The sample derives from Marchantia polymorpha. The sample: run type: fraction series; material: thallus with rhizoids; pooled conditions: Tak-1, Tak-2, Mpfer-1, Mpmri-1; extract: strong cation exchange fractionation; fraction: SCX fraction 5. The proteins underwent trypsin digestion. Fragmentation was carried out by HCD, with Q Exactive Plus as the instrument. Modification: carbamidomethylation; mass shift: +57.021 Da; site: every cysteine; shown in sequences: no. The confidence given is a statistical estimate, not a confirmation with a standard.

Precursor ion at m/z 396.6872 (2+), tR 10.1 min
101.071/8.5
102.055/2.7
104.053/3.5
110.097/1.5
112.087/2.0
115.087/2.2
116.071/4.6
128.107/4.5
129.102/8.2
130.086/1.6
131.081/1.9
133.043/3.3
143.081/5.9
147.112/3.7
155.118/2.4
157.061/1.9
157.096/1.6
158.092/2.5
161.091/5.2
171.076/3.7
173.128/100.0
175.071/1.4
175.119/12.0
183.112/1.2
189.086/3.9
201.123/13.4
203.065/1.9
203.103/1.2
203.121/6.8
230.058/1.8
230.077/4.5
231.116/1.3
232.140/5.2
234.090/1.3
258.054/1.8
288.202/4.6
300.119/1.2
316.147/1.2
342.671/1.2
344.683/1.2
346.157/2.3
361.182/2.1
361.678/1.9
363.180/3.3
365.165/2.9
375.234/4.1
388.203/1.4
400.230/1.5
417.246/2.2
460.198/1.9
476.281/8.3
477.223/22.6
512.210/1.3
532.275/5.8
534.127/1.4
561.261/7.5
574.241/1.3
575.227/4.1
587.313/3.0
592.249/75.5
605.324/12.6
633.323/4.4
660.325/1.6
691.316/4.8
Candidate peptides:
1. TVDNMGR (0.99)
Modified residues: none | Molecular formula: C30H53N11O12S | Theoretical neutral mass: 791.3596 Da | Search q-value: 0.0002 | Precursor neutral mass: 791.360 Da | Residues whose order the peaks leave open: none
Matched peaks:
173.128	a2
592.249	y5
477.223	y4
201.123	b2
175.119	y1
232.140	y2
691.316	y6
230.077	int. DN
575.227	y5-17
104.053	M immonium
363.180	y3
158.092	y1-17
112.087	R-17 immonium
460.198	y4-17
574.241	y5-18
183.112	b2-18
316.147	b3